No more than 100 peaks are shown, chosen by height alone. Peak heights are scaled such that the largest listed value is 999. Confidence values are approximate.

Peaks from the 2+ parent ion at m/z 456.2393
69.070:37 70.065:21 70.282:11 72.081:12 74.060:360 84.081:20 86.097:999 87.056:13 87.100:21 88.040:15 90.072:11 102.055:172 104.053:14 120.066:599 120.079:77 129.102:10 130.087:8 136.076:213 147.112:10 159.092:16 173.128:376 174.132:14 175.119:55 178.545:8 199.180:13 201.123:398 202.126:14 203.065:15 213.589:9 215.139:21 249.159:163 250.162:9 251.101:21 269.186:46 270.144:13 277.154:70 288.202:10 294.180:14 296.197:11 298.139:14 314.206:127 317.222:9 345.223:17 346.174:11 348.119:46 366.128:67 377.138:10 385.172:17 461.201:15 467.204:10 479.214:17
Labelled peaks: none
Likeliest peptide: unknown
Measured neutral mass: 910.464 Da

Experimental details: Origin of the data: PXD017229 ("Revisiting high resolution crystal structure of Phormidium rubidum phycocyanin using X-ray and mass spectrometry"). Sample species: Phormidium rubidum A09DM. The sample: strain: A09DM; material: purified phycocyanin; extract: Trypsin/Lys-C digest. Proteolysis: trypsin. The experiment used Q Exactive as its mass spectrometer.